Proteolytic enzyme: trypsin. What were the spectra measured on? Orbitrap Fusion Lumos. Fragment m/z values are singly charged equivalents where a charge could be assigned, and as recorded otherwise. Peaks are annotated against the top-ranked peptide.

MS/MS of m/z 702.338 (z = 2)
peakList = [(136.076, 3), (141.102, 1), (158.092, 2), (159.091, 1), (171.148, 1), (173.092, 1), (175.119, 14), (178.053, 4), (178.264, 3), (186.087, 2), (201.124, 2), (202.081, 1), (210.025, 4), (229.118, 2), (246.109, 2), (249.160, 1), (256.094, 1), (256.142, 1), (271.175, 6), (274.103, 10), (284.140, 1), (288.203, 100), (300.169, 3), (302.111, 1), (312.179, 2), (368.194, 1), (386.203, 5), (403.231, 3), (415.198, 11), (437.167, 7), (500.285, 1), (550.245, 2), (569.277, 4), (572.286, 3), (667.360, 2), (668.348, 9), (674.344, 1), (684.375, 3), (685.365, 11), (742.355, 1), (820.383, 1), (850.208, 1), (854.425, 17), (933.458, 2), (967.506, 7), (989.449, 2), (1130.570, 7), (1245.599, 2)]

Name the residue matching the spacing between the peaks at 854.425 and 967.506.
Gap 113.081: leucine or isoleucine (L/I), residue mass 113.084.

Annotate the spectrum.
y1 +R = 175.119, y2 +H = 312.179, y4 +QE = 569.277, y5 +V = 668.348, y6 +W = 854.425, y7 +L = 967.506, y8 +Y = 1130.570, y9 +D = 1245.599, b2 +[Carbamidomethyl]-TD = 274.103, b3 +Y = 437.167, b4 +L = 550.245, y1-NH3 = 158.092, b2-H2O = 256.094, a2 = 246.109, Imm-Y = 136.076, Imm-W = 159.091

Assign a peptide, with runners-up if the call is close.
[Carbamidomethyl]-TDYLWVQEHR
Estimated confidence: strong, 85%

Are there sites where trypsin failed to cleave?
No, none.